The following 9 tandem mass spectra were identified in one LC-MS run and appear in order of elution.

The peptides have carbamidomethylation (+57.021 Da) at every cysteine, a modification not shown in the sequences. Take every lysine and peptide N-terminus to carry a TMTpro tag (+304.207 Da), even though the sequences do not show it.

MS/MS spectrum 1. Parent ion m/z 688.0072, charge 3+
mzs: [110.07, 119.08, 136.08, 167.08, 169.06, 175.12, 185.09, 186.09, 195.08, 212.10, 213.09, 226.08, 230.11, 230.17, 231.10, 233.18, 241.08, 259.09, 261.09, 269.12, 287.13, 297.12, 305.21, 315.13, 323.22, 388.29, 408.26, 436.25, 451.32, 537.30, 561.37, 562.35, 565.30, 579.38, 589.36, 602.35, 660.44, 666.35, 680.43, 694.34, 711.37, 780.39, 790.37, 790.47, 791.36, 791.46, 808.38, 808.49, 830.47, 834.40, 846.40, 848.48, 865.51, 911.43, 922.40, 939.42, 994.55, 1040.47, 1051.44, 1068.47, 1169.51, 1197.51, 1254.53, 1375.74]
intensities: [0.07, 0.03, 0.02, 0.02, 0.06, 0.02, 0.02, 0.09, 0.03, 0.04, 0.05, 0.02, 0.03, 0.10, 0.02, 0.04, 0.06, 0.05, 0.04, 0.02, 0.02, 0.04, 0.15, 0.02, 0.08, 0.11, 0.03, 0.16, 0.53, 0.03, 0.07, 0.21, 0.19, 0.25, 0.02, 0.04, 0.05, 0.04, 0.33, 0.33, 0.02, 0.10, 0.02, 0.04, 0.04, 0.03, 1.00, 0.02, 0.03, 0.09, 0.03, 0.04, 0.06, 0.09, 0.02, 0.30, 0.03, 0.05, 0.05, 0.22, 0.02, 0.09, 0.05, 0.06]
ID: MEENMEEGQTQK
Confidence: high, 99%
PTMs: only the fixed ones | Monoisotopic mass: 2061.0004 Da | Error: -0.3 ppm | Intensity explained: 83% | Protein match: Neuronal membrane glycoprotein M6-a (Gpm6a, Q812E9) | Residues: 1-12 | Species: Rattus norvegicus | Stretches of unproven order: none
Fragment annotation:
| m/z | ion |
|---|---|
| 186.09 | int(GQ) |
| 212.10 | int(QT-H2O) |
| 230.11 | int(QT) |
| 231.10 | int(EE-CO) |
| 241.08 | int(EE-H2O) |
| 259.09 | int(EE) |
| 261.09 | int(ME) |
| 269.12 | int(GQT-H2O) |
| 287.13 | int(GQT) |
| 297.12 | int(EGQ-H2O) |
| 305.21 | intact tag |
| 315.13 | int(EGQ) |
| 408.26 | a1 |
| 436.25 | b1 |
| 451.32 | y1 |
| 537.30 | a2 |
| 561.37 | y2-H2O |
| 562.35 | y2-NH3 |
| 565.30 | b2 |
| 579.38 | y2 |
| 666.35 | a3 |
| 680.43 | y3 |
| 694.34 | b3 |
| 780.39 | a4 |
| 790.37 | b4-H2O |
| 790.47 | y4-H2O |
| 791.36 | b4-NH3 |
| 791.46 | y4-NH3 |
| 808.38 | b4 |
| 808.49 | y4 |
| 848.48 | y5-NH3 |
| 865.51 | y5 |
| 911.43 | a5 |
| 922.40 | b5-NH3 |
| 939.42 | b5 |
| 994.55 | y6 |
| 1040.47 | a6 |
| 1051.44 | b6-NH3 |
| 1068.47 | b6 |
| 1169.51 | a7 |
| 1197.51 | b7 |
| 1254.53 | b8 |

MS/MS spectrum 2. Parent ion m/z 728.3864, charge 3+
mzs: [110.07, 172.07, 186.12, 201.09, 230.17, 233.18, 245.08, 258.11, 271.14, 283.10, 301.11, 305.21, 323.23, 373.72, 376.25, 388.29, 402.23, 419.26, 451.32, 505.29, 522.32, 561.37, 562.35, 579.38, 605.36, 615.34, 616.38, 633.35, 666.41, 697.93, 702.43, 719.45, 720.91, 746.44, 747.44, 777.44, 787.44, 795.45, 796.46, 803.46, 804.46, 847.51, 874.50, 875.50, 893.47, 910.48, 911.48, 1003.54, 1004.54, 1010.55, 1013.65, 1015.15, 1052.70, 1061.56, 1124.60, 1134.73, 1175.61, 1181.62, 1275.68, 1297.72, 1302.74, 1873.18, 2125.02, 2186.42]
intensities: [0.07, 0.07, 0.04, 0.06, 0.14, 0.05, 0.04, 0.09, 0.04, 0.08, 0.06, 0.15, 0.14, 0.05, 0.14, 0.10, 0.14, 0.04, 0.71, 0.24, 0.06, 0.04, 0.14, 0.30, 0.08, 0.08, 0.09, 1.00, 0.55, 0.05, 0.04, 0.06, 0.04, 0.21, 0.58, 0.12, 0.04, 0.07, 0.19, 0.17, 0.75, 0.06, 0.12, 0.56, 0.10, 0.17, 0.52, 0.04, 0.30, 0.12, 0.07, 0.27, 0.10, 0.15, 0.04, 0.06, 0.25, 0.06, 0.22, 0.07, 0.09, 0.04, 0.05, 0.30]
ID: AEQLGAEGNVDESQK
Confidence: high, 99%
PTMs: only the fixed ones | Monoisotopic mass: 2182.1363 Da | Error: +0.5 ppm | Intensity explained: 42% | Protein match: LUC7-like (Luc7l1, G3V9R0) | Residues: 140-154 | Species: Rattus norvegicus | Stretches of unproven order: G8-V10
Fragment annotation:
| m/z | ion |
|---|---|
| 258.11 | int(GAE) |
| 271.14 | int(GNV) |
| 283.10 | int(EGN-H2O) |
| 301.11 | int(EGN) |
| 305.21 | intact tag |
| 376.25 | b1 |
| 451.32 | y1 |
| 505.29 | b2 |
| 561.37 | y2-H2O |
| 562.35 | y2-NH3 |
| 579.38 | y2 |
| 605.36 | a3 |
| 615.34 | b3-H2O |
| 633.35 | b3 |
| 666.41 | y3 |
| 746.44 | b4 |
| 777.44 | y4-H2O |
| 795.45 | y4 |
| 803.46 | b5 |
| 874.50 | b6 |
| 910.48 | y5 |
| 1003.54 | b7 |

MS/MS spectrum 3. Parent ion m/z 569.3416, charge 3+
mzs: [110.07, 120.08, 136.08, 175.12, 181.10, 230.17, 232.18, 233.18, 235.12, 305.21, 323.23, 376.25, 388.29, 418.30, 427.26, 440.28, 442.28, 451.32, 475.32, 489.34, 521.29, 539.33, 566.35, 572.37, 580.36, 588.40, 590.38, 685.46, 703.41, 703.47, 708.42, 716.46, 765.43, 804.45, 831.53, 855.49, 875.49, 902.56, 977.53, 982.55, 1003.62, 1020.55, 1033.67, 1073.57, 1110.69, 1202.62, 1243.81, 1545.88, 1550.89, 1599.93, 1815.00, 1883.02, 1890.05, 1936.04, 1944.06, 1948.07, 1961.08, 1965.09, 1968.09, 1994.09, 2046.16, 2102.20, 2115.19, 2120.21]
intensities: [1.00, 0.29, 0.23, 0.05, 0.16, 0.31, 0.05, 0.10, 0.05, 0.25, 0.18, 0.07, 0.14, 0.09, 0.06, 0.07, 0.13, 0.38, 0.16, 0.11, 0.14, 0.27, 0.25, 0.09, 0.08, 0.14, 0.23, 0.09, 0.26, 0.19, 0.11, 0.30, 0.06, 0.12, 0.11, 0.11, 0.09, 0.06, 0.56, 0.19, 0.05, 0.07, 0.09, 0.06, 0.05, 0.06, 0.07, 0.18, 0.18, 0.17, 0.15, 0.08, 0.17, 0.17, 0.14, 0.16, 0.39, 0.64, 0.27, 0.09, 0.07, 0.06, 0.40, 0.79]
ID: LATLQATHDK
Confidence: high, 99%
PTMs: only the fixed ones | Monoisotopic mass: 1705.0020 Da | Error: +0.6 ppm | Intensity explained: 28% | Stretches of unproven order: none
Fragment annotation:
| m/z | ion |
|---|---|
| 110.07 | imm H |
| 305.21 | intact tag |
| 418.30 | b1 |
| 451.32 | y1 |
| 489.34 | b2 |
| 566.35 | y2 |
| 572.37 | b3-H2O |
| 590.38 | b3 |
| 685.46 | b4-H2O |
| 703.41 | y3 |
| 703.47 | b4 |
| 804.45 | y4 |
| 831.53 | b5 |
| 875.49 | y5 |
| 902.56 | b6 |
| 1003.62 | b7 |

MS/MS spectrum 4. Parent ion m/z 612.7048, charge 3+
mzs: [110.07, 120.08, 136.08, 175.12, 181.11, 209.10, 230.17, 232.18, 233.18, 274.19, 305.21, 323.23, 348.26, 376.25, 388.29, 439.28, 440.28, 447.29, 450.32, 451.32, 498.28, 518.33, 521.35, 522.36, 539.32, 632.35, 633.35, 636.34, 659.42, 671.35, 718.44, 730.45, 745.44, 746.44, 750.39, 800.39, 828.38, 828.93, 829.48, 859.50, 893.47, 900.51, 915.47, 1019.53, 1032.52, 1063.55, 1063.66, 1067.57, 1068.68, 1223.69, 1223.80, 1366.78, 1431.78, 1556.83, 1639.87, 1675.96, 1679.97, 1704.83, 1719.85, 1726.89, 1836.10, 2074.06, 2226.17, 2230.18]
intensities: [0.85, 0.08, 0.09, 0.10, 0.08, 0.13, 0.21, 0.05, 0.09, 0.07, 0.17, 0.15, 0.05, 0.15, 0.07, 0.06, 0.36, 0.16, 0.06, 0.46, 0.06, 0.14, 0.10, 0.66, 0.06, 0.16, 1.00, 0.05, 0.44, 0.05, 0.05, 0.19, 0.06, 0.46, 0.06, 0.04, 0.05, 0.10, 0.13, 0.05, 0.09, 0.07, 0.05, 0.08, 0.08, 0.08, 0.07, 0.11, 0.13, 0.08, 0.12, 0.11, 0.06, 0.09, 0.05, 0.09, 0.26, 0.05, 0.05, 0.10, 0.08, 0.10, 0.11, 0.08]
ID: KAIHEVFEVR
Confidence: fairly high, 90%
PTMs: only the fixed ones | Monoisotopic mass: 1835.0914 Da | Error: +0.6 ppm | Intensity explained: 16% | Protein match: Ras-related GTP-binding protein (Rragd, A0A9K3Y831) | Residues: 361-370 | Species: Rattus norvegicus | Stretches of unproven order: K1-I3, H4-E8
Fragment annotation:
| m/z | ion |
|---|---|
| 110.07 | imm H |
| 120.08 | imm F |
| 175.12 | y1 |
| 274.19 | y2 |
| 305.21 | intact tag |
| 632.35 | y5-NH3 |
| 915.47 | y7 |
| 1836.10 | p |

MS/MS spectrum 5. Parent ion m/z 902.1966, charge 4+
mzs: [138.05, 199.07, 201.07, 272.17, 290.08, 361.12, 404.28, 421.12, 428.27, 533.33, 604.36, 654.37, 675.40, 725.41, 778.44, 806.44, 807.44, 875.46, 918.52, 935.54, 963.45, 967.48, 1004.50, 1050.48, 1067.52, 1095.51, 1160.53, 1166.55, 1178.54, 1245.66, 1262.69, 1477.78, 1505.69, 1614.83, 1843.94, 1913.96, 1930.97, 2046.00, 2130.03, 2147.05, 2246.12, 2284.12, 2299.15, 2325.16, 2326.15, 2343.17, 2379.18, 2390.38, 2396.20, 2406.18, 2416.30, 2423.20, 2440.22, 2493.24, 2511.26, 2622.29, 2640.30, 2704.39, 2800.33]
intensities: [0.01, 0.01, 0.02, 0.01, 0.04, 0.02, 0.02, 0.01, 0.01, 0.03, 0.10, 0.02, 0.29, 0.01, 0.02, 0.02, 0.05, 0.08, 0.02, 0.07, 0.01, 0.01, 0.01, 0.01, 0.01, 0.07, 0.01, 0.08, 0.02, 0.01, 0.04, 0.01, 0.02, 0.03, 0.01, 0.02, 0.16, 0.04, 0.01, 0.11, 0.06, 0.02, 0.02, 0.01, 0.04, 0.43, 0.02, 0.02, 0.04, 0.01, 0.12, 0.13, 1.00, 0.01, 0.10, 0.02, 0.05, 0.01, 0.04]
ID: VEAAMCEAPPVTDSTQHSQPTEPLAPERPR
Confidence: high, 99%
PTMs: only the fixed ones | Monoisotopic mass: 3604.7575 Da | Error: -0.0 ppm | Intensity explained: 86% | Protein match: CD99 antigen-like protein 2 (Cd99l2, Q8R1R5) | Residues: 216-245 | Species: Rattus norvegicus | Stretches of unproven order: T15-Q16, S18-Q19, P20-E22, P23-L24, P26-E27, P29-R30
Fragment annotation:
| m/z | ion |
|---|---|
| 272.17 | y2 |
| 290.08 | int(CE) |
| 361.12 | int(CEA) |
| 404.28 | b1 |
| 421.12 | int(MCE) |
| 428.27 | y3 |
| 533.33 | b2 |
| 604.36 | b3 |
| 654.37 | y5 |
| 675.40 | b4 |
| 725.41 | y6 |
| 778.44 | a5 |
| 806.44 | b5 |
| 918.52 | y8-NH3 |
| 935.54 | y8 |
| 1067.52 | a7 |
| 1095.51 | b7 |
| 1166.55 | b8 |
| 1245.66 | y11-NH3 |
| 1262.69 | y11 |
| 1477.78 | y13 |
| 1614.83 | y14 |
| 1843.94 | y16 |
| 1913.96 | y17-NH3 |
| 1930.97 | y17 |
| 2046.00 | y18 |
| 2130.03 | y19-NH3 |
| 2147.05 | y19 |
| 2246.12 | y20 |
| 2325.16 | y21-H2O |
| 2326.15 | y21-NH3 |
| 2343.17 | y21 |
| 2423.20 | y22-NH3 |
| 2440.22 | y22 |
| 2493.24 | y23-H2O |
| 2511.26 | y23 |
| 2622.29 | y24-H2O |
| 2640.30 | y24 |
| 2800.33 | y25 |

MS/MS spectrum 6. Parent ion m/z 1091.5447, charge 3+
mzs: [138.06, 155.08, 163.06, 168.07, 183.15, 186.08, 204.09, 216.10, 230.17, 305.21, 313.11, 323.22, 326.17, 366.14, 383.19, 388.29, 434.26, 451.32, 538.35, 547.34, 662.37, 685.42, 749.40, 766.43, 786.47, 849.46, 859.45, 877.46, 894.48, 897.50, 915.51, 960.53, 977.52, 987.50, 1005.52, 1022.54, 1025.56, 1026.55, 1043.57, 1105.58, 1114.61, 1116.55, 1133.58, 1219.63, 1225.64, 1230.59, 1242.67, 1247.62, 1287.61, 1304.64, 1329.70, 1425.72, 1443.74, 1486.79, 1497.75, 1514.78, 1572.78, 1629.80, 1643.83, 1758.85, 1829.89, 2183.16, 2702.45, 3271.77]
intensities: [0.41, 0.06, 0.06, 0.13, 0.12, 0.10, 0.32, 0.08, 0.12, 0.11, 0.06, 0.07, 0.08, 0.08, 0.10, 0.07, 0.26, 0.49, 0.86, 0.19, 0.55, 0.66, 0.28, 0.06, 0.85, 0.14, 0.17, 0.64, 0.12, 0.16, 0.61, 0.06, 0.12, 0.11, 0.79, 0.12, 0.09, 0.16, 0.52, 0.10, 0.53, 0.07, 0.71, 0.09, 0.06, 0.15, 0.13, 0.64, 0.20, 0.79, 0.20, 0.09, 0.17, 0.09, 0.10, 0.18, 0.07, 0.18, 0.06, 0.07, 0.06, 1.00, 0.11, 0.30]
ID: ELDSQQQNGPIDAENSQAQETFSK
Confidence: high, 99%
PTMs: only the fixed ones | Monoisotopic mass: 3271.6090 Da | Error: +1.0 ppm | Intensity explained: 80% | Protein match: Telomerase-binding protein EST1A (Smg6, A6HGP2) | Residues: 153-176 | Species: Rattus norvegicus | Stretches of unproven order: P10-I11
Fragment annotation:
| m/z | ion |
|---|---|
| 155.08 | int(GP) |
| 216.10 | int(SQ) |
| 305.21 | intact tag |
| 326.17 | int(PID) |
| 383.19 | int(GPID) |
| 434.26 | b1 |
| 451.32 | y1 |
| 538.35 | y2 |
| 547.34 | b2 |
| 662.37 | b3 |
| 685.42 | y3 |
| 749.40 | b4 |
| 786.47 | y4 |
| 849.46 | a5 |
| 859.45 | b5-H2O |
| 877.46 | b5 |
| 897.50 | y5-H2O |
| 915.51 | y5 |
| 977.52 | a6 |
| 987.50 | b6-H2O |
| 1005.52 | b6 |
| 1025.56 | y6-H2O |
| 1026.55 | y6-NH3 |
| 1043.57 | y6 |
| 1105.58 | a7 |
| 1114.61 | y7 |
| 1116.55 | b7-NH3 |
| 1133.58 | b7 |
| 1219.63 | a8 |
| 1225.64 | y8-NH3 |
| 1230.59 | b8-NH3 |
| 1242.67 | y8 |
| 1247.62 | b8 |
| 1287.61 | b9-NH3 |
| 1304.64 | b9 |
| 1329.70 | y9 |
| 1425.72 | y10-H2O |
| 1443.74 | y10 |
| 1486.79 | a11 |
| 1497.75 | b11-NH3 |
| 1514.78 | b11 |
| 1572.78 | y11 |
| 1629.80 | b12 |
| 1643.83 | y12 |
| 1758.85 | y13 |
| 1829.89 | b14 |

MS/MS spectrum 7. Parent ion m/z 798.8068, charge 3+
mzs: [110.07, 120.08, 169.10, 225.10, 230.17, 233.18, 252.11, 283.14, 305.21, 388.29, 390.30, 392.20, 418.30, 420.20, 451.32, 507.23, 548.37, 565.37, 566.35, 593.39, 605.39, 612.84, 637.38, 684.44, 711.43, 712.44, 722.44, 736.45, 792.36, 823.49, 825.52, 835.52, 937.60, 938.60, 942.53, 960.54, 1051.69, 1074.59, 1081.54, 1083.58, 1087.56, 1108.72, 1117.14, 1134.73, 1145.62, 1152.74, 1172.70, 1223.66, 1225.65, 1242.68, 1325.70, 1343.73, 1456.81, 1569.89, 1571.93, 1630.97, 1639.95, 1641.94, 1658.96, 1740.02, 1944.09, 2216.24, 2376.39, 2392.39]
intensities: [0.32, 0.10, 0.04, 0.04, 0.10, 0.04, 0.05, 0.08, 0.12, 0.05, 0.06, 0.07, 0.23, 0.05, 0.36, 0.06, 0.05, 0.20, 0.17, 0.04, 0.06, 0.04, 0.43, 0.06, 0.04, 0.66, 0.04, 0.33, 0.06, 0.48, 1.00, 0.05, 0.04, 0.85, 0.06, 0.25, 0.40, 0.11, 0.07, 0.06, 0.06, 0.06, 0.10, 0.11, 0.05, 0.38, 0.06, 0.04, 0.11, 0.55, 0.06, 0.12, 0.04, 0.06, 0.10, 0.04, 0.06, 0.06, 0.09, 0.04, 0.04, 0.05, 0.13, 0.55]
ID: LFFILLTPANHSVADK
Confidence: high, 99%
PTMs: only the fixed ones | Monoisotopic mass: 2393.3968 Da | Error: +0.7 ppm | Intensity explained: 82% | Stretches of unproven order: none
Fragment annotation:
| m/z | ion |
|---|---|
| 110.07 | imm H |
| 120.08 | imm F |
| 169.10 | int(PA) |
| 225.10 | int(HS) |
| 252.11 | int(NH) |
| 283.14 | int(PAN) |
| 305.21 | intact tag |
| 390.30 | a1 |
| 418.30 | b1 |
| 420.20 | int(PANH) |
| 451.32 | y1 |
| 507.23 | int(PANHS) |
| 565.37 | b2 |
| 566.35 | y2 |
| 612.84 | y9-H2O++ |
| 637.38 | y3 |
| 684.44 | a3 |
| 712.44 | b3 |
| 736.45 | y4 |
| 823.49 | y5 |
| 825.52 | b4 |
| 938.60 | b5 |
| 942.53 | y6-H2O |
| 960.54 | y6 |
| 1051.69 | b6 |
| 1074.59 | y7 |
| 1134.73 | b7-H2O |
| 1145.62 | y8 |
| 1152.74 | b7 |
| 1225.65 | y9-NH3 |
| 1242.68 | y9 |
| 1325.70 | y10-H2O |
| 1343.73 | y10 |
| 1456.81 | y11 |
| 1569.89 | y12 |
| 1571.93 | b11 |
| 1630.97 | a12 |
| 1641.94 | b12-NH3 |
| 1658.96 | b12 |
| 1740.02 | b13-H2O |
| 1944.09 | b15 |

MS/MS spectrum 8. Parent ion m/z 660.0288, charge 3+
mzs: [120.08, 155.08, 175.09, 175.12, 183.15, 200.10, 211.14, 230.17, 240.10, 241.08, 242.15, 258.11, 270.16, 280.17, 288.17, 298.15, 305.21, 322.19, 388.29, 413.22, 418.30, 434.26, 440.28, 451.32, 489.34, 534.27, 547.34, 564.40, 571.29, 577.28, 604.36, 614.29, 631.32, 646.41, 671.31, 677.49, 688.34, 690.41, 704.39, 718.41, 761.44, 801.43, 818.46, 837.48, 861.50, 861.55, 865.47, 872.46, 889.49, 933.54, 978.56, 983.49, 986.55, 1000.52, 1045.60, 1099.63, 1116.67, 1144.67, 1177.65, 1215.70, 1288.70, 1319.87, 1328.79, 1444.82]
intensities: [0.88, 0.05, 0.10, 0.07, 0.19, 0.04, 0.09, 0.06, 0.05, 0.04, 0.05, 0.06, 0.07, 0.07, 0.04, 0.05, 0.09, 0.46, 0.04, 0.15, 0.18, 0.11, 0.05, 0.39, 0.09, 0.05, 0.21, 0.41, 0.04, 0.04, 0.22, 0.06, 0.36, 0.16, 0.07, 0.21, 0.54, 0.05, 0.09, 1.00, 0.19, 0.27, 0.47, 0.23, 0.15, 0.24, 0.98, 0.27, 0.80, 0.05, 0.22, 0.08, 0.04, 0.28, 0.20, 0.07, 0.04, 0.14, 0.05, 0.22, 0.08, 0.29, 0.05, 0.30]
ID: LADNFIQALGPPDFR
Confidence: high, 99%
PTMs: only the fixed ones | Monoisotopic mass: 1977.0645 Da | Error: +0.1 ppm | Intensity explained: 55% | Protein match: Leucine-rich repeat and fibronectin type-III domain-containing protein 4 (Lrfn4, D4ABX8) | Residues: 55-69 | Species: Rattus norvegicus | Stretches of unproven order: P12-D13
Fragment annotation:
| m/z | ion |
|---|---|
| 120.08 | imm F |
| 155.08 | int(GP) |
| 175.12 | y1 |
| 200.10 | int(QA) |
| 242.15 | int(IQ) |
| 305.21 | intact tag |
| 322.19 | y2 |
| 418.30 | b1 |
| 489.34 | b2 |
| 534.27 | y4 |
| 604.36 | b3 |
| 614.29 | y5-NH3 |
| 631.32 | y5 |
| 671.31 | y6-NH3 |
| 688.34 | y6 |
| 690.41 | a4 |
| 718.41 | b4 |
| 801.43 | y7 |
| 837.48 | a5 |
| 865.47 | b5 |
| 872.46 | y8 |
| 978.56 | b6 |
| 983.49 | y9-NH3 |
| 1000.52 | y9 |
| 1177.65 | b8 |
| 1444.82 | b11 |

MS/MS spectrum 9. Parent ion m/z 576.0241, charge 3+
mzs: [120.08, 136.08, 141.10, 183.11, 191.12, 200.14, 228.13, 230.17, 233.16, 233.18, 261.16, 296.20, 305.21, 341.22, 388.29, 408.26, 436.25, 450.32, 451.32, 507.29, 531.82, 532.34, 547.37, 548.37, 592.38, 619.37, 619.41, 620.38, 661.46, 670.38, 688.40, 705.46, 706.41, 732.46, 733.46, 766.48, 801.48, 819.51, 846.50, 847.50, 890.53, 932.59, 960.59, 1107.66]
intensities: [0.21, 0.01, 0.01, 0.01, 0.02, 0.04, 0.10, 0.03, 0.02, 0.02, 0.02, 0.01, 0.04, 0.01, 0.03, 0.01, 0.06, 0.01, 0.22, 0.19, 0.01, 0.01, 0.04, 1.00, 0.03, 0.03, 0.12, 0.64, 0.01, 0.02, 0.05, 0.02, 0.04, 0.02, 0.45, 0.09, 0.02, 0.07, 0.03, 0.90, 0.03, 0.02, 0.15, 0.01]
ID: MALLNIFAPK
Confidence: high, 99%
PTMs: only the fixed ones | Monoisotopic mass: 1725.0508 Da | Error: -0.2 ppm | Intensity explained: 91% | Stretches of unproven order: none
Fragment annotation:
| m/z | ion |
|---|---|
| 120.08 | imm F |
| 200.14 | int(LN-CO) |
| 228.13 | int(LN) |
| 233.16 | int(IF-CO) |
| 261.16 | int(IF) |
| 305.21 | intact tag |
| 341.22 | int(LLN) |
| 408.26 | a1 |
| 436.25 | b1 |
| 451.32 | y1 |
| 507.29 | b2 |
| 548.37 | y2 |
| 592.38 | a3 |
| 619.41 | y3 |
| 620.38 | b3 |
| 705.46 | a4 |
| 733.46 | b4 |
| 766.48 | y4 |
| 819.51 | a5 |
| 847.50 | b5 |
| 932.59 | a6 |
| 960.59 | b6 |
| 1107.66 | b7 |

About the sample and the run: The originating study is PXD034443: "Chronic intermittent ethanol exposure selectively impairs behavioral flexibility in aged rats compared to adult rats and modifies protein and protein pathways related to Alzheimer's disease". The sample under study is from Rattus norvegicus. Experimental condition: material: hippocampus; time: young adult (8 weeks old at start); tmt mix: ethanol gavage and water gavage rats; fraction: 11. Proteins were proteolysed with trypsin. Mass spectrometer: Q Exactive HF.